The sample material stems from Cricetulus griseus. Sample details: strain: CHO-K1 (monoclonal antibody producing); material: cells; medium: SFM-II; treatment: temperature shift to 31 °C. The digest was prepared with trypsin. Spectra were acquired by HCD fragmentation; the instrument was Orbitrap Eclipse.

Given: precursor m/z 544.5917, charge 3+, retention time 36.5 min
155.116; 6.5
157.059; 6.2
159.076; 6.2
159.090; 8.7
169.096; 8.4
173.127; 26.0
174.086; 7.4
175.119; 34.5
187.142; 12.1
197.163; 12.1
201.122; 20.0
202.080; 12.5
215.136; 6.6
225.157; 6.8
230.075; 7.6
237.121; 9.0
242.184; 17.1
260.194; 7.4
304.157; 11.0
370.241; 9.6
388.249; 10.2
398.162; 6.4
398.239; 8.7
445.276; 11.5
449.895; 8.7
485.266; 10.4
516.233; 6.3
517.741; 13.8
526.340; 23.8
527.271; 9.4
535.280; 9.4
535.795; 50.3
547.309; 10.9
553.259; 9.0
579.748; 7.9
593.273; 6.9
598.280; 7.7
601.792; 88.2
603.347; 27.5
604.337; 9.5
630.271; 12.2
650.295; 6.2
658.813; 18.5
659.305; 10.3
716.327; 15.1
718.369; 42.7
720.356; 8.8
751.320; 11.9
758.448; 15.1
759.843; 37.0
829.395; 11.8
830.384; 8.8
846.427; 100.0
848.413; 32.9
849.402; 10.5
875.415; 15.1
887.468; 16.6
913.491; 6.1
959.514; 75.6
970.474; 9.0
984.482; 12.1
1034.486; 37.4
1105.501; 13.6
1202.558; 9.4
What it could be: {"LSDNPAWEGDKGNTK": 0.99}
Modified residues: none
Mass error: -3.3 ppm
Bonds covered: 8 of 14
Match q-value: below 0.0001
Source protein: Replication termination factor 2 (Rtf2, G3HBL4)
Position in protein: 93-107
Order taken from the database: E8-D10, K11-K15
Fragment annotation:
547.309,y5
848.413,y8
1034.486,y9
517.741,y9^2
553.259,y10^2
1202.558,y11
601.792,y11^2
658.813,y12^2
716.327,y13^2
759.843,y14^2
201.122,b2
598.280,b6
593.273,y11-17^2
650.295,y12-17^2
751.320,y14-17^2
173.127,a2
159.090,immonium W
Looks chimeric with: KLQDSVLER (2+), giving y1 175.119, b2 242.184, b3 370.241, y5 603.347, y6 718.369, y7 846.427, b8 913.491, y8 959.514